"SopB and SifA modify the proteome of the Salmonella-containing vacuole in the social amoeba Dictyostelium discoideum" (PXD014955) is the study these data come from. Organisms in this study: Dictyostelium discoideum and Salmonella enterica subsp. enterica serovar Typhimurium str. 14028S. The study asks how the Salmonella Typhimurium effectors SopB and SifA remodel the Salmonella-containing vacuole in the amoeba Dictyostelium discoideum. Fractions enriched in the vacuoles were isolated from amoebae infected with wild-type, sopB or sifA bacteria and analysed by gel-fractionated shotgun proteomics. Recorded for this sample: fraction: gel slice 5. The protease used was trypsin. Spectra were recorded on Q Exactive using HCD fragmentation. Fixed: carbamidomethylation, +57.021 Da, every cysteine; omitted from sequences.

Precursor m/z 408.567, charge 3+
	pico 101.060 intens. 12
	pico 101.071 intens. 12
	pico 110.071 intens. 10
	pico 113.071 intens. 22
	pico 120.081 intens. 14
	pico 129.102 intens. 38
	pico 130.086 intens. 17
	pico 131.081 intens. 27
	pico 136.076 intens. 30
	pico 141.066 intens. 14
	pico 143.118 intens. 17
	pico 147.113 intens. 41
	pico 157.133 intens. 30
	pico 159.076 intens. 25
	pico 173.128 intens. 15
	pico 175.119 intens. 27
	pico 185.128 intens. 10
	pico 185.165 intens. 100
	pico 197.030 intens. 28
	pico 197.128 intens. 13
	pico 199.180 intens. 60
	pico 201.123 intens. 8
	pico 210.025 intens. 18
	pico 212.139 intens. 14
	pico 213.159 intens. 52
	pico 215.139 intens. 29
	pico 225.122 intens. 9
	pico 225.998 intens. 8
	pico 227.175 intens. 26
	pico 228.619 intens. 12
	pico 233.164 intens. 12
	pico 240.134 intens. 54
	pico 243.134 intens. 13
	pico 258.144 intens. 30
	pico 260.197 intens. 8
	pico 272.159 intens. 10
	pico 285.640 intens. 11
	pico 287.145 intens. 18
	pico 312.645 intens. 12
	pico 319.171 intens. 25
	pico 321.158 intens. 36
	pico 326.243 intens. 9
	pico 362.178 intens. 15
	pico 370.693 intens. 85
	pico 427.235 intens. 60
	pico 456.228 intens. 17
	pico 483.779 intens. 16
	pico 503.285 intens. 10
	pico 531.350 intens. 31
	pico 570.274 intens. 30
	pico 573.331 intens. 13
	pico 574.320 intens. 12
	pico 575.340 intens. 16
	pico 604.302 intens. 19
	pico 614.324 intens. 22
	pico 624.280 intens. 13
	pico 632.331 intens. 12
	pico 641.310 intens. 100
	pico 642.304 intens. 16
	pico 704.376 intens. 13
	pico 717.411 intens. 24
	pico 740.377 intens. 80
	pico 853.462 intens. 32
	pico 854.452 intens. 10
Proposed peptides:
* GTVIIVANHGSR (confidence 0.99)
Modified residues: none; Chemical formula: C52H90N18O16; Share of listed intensity explained: 62%; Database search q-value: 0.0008; From protein: UTP--glucose-1-phosphate uridylyltransferase 2 (ugpB, Q54YZ0); Position in protein: 468-479; Protein's organism: Dictyostelium discoideum; Order not fixed by the main ion series: G1-T2, G10-S11
Marked peaks: imm H 110.071, a2+ 131.081, b2-H2O+ 141.066, b2+ 159.076, internal TV-CO 173.128, y1+ 175.119, internal VI-CO 185.165, internal II-CO 199.180, internal TV 201.123, internal VI 213.159, internal II 227.175, y4++ 228.619, b3-H2O+ 240.134, b3+ 258.144, y5++ 285.640, y6-NH3++ 312.645, y3+ 319.171, y6++ 321.158, internal VII 326.243, y7-NH3++ 362.178, y7++ 370.693, y8++ 427.235, y4+ 456.228, y9++ 483.779, y5+ 570.274, y6-NH3+ 624.280, y6+ 641.310, y7+ 740.377, y8+ 853.462